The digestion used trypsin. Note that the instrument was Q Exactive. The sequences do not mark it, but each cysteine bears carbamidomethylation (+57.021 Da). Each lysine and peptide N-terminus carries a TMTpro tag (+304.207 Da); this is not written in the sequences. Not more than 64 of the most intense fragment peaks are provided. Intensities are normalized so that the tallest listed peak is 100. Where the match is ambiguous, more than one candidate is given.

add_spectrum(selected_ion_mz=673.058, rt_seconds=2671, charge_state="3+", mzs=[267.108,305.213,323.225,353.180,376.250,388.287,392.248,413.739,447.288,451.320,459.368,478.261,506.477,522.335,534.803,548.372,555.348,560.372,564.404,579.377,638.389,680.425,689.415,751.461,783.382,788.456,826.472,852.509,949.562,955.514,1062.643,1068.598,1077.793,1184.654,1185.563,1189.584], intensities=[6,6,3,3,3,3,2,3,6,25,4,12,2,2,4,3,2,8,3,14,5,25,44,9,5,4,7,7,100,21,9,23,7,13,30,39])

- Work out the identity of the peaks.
  267.11 (EH internal) | 305.21 (tag ion) | 376.25 (b1) | 413.74 (b5++) | 447.29 (b2) | 451.32 (y1) | 478.26 (b6++) | 534.80 (b7++) | 560.37 (b3) | 579.38 (y2) | 680.43 (y3) | 689.42 (b4) | 751.46 (y4) | 826.47 (b5) | 852.51 (y5) | 949.56 (y6) | 955.51 (b6) | 1062.64 (y7) | 1068.60 (b7)

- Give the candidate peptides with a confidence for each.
  1. AAIEHELPTATQK: 99%

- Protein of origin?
  Protein phosphatase 1 regulatory subunit 21 (PPP1R21, Q6ZMI0), residues 449 to 461.